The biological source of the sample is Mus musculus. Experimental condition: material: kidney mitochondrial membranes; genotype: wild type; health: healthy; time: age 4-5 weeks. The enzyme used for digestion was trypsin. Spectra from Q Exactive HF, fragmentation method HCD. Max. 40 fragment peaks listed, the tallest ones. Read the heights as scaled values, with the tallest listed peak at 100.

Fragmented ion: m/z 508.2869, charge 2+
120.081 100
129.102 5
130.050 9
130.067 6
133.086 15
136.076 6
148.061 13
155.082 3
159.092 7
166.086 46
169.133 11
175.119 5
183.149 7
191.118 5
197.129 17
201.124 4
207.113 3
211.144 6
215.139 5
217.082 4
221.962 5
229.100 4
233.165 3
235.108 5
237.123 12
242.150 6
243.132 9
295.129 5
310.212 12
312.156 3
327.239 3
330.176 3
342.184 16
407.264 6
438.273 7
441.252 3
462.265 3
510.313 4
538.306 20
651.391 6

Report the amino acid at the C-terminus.
Phenylalanine, symbol F.

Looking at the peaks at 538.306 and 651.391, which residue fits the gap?
gap=113.085; residue=leucine or isoleucine (L/I); residue mass=113.084

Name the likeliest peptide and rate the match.
MPIPVIQAF
Chance of being right: 99%

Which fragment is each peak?
166.086 = y1, 237.123 = y2, 229.100 = b2, 342.184 = b3, 538.306 = b5, 651.391 = b6, 510.313 = a5, 169.133 = PV-28 internal, 183.149 = PI-28 internal, 197.129 = PV internal, 211.144 = PI internal, 242.150 = IQ internal, 310.212 = IPV internal, 407.264 = PIPV internal, 438.273 = PVIQ internal, 120.081 = F immonium

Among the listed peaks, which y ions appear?
y1 and y2.

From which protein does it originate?
Fumarate hydratase, mitochondrial (Fh, P97807), residues 85 to 93.